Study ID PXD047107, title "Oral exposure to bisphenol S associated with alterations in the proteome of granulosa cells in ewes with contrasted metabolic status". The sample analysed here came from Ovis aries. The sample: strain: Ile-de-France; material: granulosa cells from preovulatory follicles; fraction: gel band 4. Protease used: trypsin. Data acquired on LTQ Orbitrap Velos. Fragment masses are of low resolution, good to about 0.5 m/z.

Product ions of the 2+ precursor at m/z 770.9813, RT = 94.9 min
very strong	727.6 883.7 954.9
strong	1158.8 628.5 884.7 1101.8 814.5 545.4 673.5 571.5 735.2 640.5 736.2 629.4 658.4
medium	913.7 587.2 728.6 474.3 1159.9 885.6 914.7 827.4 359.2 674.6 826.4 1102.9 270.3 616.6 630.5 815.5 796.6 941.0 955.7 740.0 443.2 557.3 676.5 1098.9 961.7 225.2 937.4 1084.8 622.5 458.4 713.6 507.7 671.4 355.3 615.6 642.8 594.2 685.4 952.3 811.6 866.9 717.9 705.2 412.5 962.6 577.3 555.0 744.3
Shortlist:
* LGVIGFAGVVGLVLAR, probability 0.99
PTMs: none
Error: -1.3 ppm
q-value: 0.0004
Residues whose order the peaks leave open: L1-V3, G8-V9, L14-R16
What each peak is: y7 = 727.6, y9 = 883.7, y10 = 954.9, y12 = 1158.8, y6 = 628.5, y9 isotope = 884.7, y11 = 1101.8, b9 = 814.5, y5 = 571.5, b7-18 = 640.5, y6 isotope = 629.4, b7 = 658.4, b10 = 913.7, y7 isotope = 728.6, y12 isotope = 1159.9, y3 = 359.2, y11 isotope = 1102.9, b3 = 270.3, b9 isotope = 815.5, b9-18 = 796.6, y10 isotope = 955.7, y4 = 458.4, a4 = 355.3, a5 = 412.5